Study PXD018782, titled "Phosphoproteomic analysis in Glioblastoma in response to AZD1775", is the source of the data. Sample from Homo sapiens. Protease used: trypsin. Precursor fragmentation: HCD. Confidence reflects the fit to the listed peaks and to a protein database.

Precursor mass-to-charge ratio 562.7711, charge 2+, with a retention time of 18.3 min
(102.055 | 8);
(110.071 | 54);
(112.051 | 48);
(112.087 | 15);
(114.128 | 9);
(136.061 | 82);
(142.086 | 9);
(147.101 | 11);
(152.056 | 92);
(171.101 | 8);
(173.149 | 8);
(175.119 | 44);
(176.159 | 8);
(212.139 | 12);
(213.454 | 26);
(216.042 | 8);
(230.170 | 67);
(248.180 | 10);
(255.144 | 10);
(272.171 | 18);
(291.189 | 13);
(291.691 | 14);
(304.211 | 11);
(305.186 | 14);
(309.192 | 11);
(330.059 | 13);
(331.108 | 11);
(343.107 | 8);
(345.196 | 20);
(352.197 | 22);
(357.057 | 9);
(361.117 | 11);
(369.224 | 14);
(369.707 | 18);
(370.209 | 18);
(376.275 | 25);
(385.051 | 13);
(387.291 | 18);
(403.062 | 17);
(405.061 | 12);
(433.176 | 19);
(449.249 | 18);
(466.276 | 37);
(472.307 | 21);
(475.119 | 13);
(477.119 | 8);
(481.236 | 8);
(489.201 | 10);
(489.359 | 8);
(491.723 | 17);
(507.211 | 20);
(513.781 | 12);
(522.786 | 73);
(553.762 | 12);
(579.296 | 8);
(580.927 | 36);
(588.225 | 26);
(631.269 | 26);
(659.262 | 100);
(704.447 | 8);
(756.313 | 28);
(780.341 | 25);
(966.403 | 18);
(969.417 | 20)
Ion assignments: 175.119 y(1) +R; 272.171 y(2) +P; 369.224 y(3) +P; 466.276 y(4) +P; 780.341 y(6) +Y(ph)A; 345.196 b(1) +(tmt)-D; 588.225 b(2) +Y(ph); 659.262 b(3) +A; 756.313 b(4) +P; 255.144 y(2)-NH3; 352.197 y(3)-NH3; 449.249 y(4)-NH3; 631.269 a(3); 513.781 precursor-H3PO4++; 553.762 precursor-H2O++; 112.087 imm. R-NH3; 216.042 imm. Y(ph); 230.170 tag ion
Best candidate: (tmt)-DY(ph)APPPR, probability 0.99
Error: +0.9 ppm | Cleavages seen: 6 of 6 | Precursor neutral mass: 1123.528 Da | Residues the ladder does not order: none